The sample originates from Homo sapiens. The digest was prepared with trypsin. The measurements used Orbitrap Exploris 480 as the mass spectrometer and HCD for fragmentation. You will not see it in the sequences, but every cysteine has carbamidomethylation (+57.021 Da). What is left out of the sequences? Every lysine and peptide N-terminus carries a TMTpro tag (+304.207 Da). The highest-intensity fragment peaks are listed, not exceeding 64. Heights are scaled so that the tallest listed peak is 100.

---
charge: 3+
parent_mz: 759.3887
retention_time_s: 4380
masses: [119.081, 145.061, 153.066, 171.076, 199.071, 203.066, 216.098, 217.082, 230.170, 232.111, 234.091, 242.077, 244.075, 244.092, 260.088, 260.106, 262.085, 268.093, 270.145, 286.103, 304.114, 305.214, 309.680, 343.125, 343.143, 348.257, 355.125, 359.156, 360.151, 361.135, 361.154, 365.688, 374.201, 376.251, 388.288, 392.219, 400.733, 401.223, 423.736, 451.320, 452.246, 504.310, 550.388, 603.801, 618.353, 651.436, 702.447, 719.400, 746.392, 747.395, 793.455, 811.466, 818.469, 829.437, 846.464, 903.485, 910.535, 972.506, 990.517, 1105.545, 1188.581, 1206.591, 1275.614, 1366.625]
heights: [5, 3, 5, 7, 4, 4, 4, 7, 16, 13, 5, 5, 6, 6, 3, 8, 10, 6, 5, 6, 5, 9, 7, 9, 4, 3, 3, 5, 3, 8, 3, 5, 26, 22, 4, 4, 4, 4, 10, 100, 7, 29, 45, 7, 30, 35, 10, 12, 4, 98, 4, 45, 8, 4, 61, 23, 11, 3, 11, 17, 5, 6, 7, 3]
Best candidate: AQNEVGSDTCVCTVK
Match probability: 0.99
PTMs: only the fixed ones
Formula: C81[13C]14H160N22[15N]4O33S2
Precursor mass error: +0.4 ppm
Matched intensity: 82%
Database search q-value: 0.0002
Protein match: Titin (TTN, Q8WZ42)
Protein positions: 6518-6532
Protein's organism: Homo sapiens
Stretches of unproven order: none
Assignments: 451.320 = y1, 747.395 = b4, 846.464 = b5, 811.466 = y4, 550.388 = y2, 651.436 = y3, 618.353 = b3, 504.310 = b2, 903.485 = b6, 376.251 = b1, 1105.545 = b8, 232.111 = int CV-28, 719.400 = a4, 910.535 = y5, 990.517 = b7, 262.085 = int TC, 305.214 = tag ion, 818.469 = a5, 260.106 = int CV, 361.135 = int GSDT, 217.082 = int DT, 1206.591 = b9, 244.092 = int NE, 244.075 = int TC-18, 286.103 = int SDT-18, 234.091 = int TC-28, 1188.581 = b9-18, 359.156 = int VGSD, 242.077 = int GSD-18, 304.114 = int SDT, 343.143 = int TCV-18, 199.071 = int DT-18, 829.437 = b5-17, 203.066 = int SD, 216.098 = int NE-28, 793.455 = y4-18, 348.257 = a1, 145.061 = int GS, 361.154 = int TCV, 260.088 = int GSD, 1366.625 = b10, 972.506 = b7-18